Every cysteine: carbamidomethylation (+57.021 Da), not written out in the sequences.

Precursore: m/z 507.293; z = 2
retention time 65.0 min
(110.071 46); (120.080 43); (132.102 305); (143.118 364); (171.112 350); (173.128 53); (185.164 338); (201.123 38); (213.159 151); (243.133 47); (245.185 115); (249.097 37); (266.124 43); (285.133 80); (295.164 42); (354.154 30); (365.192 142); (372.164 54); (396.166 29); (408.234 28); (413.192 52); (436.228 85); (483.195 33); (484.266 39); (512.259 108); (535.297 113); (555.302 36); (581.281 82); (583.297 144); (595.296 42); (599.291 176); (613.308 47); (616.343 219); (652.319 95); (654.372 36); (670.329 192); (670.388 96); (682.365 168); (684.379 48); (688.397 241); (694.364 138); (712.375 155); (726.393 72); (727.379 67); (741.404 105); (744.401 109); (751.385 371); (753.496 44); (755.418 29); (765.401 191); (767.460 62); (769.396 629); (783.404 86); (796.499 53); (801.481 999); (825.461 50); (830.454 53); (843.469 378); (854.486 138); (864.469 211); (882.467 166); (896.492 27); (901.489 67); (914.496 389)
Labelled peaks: H immonium at 110.071 | F immonium at 120.080 | y1 at 132.102 | a2 at 143.118 | b2 at 171.112 | int(SL-28) at 173.128 | int(SL) at 201.123 | y2 at 245.185 | int(QH) at 266.124 | int(HF) at 285.133 | int(HFS-18) at 354.154 | int(VQH) at 365.192 | int(HFS) at 372.164 | int(QHF) at 413.192 | int(AVQH) at 436.228 | int(VQHF) at 512.259 | b5 at 535.297 | y5 at 616.343 | a6 at 654.372 | b6 at 682.365 | y6-18 at 726.393 | y6-17 at 727.379 | a7 at 741.404 | y6 at 744.401 | b7-18 at 751.385 | b7 at 769.396 | y7-18 at 825.461 | y7 at 843.469 | b8-18 at 864.469 | y8-18 at 896.492
Peptide: VAVQHFSLL (very high, 99%)
Modifications: none
Elemental formula: C48H76N12O12
Theoretical neutral mass: 1012.5706 Da
Intensity explained: 50%
Protein match: BOS complex subunit NCLN (NCLN, Q969V3)

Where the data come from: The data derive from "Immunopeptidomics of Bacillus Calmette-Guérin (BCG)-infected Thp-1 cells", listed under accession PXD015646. Conditions of this sample: organism: Homo sapiens infected with Mycobacterium bovis BCG; strain: THP-1; material: macrophage-like cells (PMA-differentiated); treatment: infection with BCG-GFP; extract: HLA class I-bound peptides (W6/32 immunoprecipitation); fraction: pooled odd HPLC fractions. A protease was not used on the sample before the peptides were measured. Instrument = Orbitrap Fusion Lumos.